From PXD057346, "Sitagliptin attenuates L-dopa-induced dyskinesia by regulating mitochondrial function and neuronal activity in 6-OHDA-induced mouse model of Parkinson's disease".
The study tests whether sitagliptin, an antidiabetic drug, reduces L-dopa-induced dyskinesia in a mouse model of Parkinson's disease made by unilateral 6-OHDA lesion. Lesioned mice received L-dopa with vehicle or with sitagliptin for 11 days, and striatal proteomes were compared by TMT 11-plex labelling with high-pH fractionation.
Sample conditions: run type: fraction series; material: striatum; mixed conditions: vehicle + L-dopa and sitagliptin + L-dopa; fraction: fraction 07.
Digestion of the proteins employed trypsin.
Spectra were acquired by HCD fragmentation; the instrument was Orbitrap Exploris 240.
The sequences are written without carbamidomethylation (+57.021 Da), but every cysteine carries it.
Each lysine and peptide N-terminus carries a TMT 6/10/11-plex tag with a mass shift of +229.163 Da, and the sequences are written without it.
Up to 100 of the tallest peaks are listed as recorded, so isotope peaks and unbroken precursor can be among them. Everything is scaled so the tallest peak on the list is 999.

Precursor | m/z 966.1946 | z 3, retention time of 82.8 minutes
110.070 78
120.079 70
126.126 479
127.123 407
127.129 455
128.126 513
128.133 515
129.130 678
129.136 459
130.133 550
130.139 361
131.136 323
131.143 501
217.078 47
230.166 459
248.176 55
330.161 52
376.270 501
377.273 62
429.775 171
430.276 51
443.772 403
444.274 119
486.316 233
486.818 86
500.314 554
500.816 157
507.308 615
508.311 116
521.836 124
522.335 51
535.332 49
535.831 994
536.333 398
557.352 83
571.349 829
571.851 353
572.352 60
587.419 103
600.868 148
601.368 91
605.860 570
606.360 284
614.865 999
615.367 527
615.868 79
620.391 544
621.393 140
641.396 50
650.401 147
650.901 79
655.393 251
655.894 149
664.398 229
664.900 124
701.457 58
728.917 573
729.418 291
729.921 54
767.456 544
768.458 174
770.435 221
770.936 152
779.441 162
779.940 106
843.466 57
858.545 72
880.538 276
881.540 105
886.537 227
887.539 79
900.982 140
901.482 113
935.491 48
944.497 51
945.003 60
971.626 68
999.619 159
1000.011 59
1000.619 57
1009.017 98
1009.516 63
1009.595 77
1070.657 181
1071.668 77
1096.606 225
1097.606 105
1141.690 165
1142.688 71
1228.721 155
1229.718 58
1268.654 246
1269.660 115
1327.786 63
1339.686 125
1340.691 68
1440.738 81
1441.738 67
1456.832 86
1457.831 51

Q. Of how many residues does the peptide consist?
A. Number of residues: 21.

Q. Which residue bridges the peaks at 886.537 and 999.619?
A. Delta = 113.082; match: leucine or isoleucine (L/I) (residue mass 113.084).

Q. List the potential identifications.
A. KNGQLAASVETAGDSELFLMK
Estimated confidence: 99%
Next best: none

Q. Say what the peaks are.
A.
376.270 → y1
507.308 → y2
620.391 → y3
767.456 → y4
880.538 → y5
1096.606 → y7
1268.654 → y9
1339.686 → y10
1440.738 → y11
587.419 → b1
701.457 → b2
886.537 → b4
443.772 → b4++
999.619 → b5
500.314 → b5++
1070.657 → b6
535.831 → b6++
1141.690 → b7
571.349 → b7++
1228.721 → b8
614.865 → b8++
1327.786 → b9
664.398 → b9++
1456.832 → b10
728.917 → b10++
779.441 → b11++
843.466 → b13++
900.982 → b14++
944.497 → b15++
1009.017 → b16++
605.860 → b8-H2O++
655.393 → b9-H2O++
770.435 → b11-H2O++
935.491 → b15-H2O++
1000.011 → b16-H2O++
858.545 → a4
971.626 → a5
217.078 → int. SE
330.161 → int. VET
120.079 → immonium F
230.166 → intact tag
126.126 → reporter ion
127.123 → reporter ion
127.129 → reporter ion
128.126 → reporter ion
128.133 → reporter ion
129.130 → reporter ion
129.136 → reporter ion
130.133 → reporter ion
130.139 → reporter ion
131.136 → reporter ion
131.143 → reporter ion
377.273 → y1 M+1
444.274 → b4++ M+1
500.816 → b5++ M+1
508.311 → y2 M+1
536.333 → b6++ M+1
571.851 → b7++ M+1
572.352 → b7++ M+2
606.360 → b8-H2O++ M+1
615.367 → b8++ M+1
615.868 → b8++ M+2
621.393 → y3 M+1
655.894 → b9-H2O++ M+1
664.900 → b9++ M+1
729.418 → b10++ M+1
729.921 → b10++ M+2
768.458 → y4 M+1
770.936 → b11-H2O++ M+1
779.940 → b11++ M+1
881.540 → y5 M+1
887.539 → b4 M+1
901.482 → b14++ M+1
945.003 → b15++ M+1
1000.619 → b5 M+1
1009.516 → b16++ M+1
1071.668 → b6 M+1
1097.606 → y7 M+1
1142.688 → b7 M+1
1229.718 → b8 M+1
1269.660 → y9 M+1
1340.691 → y10 M+1
1441.738 → y11 M+1
1457.831 → b10 M+1

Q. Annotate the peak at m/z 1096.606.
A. That peak, m/z 1096.606, is y7: the last 7 residues (SELFLMK), charge 1+.

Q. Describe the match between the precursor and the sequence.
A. The calculated m/z equals 966.2068; accordingly, the error equals -12.6 ppm.

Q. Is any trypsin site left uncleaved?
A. 1 altogether: after K1.

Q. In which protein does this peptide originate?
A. Fascin (Fscn1, Q61553), residues 359 to 379.